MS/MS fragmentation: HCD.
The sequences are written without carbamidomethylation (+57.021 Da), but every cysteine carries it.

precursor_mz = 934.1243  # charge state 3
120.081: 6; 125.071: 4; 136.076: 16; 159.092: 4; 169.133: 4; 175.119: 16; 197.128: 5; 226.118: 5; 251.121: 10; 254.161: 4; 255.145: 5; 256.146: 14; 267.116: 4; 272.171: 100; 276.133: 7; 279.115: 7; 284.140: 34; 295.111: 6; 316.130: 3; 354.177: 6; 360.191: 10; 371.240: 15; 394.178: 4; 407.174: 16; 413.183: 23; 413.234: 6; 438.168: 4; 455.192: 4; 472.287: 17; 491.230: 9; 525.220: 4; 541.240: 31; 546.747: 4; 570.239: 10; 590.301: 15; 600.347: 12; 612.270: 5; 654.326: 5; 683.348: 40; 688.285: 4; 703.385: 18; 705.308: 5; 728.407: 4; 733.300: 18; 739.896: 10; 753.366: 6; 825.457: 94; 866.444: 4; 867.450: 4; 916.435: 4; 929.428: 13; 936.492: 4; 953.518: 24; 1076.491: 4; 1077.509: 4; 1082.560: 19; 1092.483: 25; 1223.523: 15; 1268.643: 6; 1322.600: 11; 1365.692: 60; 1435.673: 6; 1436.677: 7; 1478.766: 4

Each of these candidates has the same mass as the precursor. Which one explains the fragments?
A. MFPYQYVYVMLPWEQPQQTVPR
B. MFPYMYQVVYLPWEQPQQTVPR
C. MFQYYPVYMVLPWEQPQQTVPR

C fits best.

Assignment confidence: confident
Ions assigned: 175.119 -> y1, 272.171 -> y2, 371.240 -> y3, 472.287 -> y4, 600.347 -> y5, 728.407 -> y6, 825.457 -> y7, 413.234 -> y7 2+, 953.518 -> y8, 1082.560 -> y9, 1268.643 -> y10, 1365.692 -> y11, 683.348 -> y11 2+, 1478.766 -> y12, 739.896 -> y12 2+, 279.115 -> b2, 407.174 -> b3, 570.239 -> b4, 733.300 -> b5, 929.428 -> b7, 1092.483 -> b8, 1223.523 -> b9, 1322.600 -> b10, 1435.673 -> b11, 254.161 -> y2-H2O, 255.145 -> y2-NH3, 251.121 -> a2, 705.308 -> a5, 169.133 -> PV-CO internal, 197.128 -> PV internal, 226.118 -> QP internal, 256.146 -> PW-CO internal, 267.116 -> YM-CO internal, 276.133 -> FQ internal, 284.140 -> PW internal, 295.111 -> YM internal, 316.130 -> WE internal, 354.177 -> QPQ internal, 360.191 -> YPV internal, 394.178 -> VYM internal, 413.183 -> PWE internal, 455.192 -> QYY internal, 491.230 -> PVYM internal, 541.240 -> PWEQ internal, 590.301 -> PVYMV internal, 703.385 -> PVYMVL internal, 120.081 -> imm F, 136.076 -> imm Y, 159.092 -> imm W, 1436.677 -> b11 iso1